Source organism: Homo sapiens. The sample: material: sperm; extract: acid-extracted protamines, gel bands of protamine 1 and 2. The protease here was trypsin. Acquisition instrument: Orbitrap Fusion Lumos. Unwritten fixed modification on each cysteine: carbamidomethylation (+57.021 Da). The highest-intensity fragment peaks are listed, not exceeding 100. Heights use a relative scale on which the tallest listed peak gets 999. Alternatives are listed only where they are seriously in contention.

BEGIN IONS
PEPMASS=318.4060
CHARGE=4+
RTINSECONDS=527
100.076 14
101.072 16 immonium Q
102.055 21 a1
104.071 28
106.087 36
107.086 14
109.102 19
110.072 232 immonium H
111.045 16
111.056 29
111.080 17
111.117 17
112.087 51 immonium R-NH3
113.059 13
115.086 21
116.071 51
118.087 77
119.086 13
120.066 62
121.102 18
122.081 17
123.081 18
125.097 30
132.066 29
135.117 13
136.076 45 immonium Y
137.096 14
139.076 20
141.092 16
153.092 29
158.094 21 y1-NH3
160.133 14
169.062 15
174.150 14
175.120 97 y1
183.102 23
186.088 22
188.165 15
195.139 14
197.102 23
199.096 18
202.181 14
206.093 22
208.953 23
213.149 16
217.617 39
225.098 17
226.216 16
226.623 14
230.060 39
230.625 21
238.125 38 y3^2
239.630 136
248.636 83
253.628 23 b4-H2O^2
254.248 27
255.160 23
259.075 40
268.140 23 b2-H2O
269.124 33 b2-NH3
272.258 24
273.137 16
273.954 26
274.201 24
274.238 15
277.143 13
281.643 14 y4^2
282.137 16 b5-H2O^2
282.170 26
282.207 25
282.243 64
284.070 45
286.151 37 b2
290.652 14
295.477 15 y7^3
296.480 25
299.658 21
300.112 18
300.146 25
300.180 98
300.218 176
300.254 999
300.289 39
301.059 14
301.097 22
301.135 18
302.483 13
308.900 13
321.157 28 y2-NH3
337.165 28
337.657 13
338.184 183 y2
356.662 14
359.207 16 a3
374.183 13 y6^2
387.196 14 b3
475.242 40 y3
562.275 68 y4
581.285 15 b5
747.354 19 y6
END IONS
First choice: ERTHGQSHYR (confidence 99%)
Modified residues: none
Intensity explained: 26%
Bonds covered: 8 of 9
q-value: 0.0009
Organism: Homo sapiens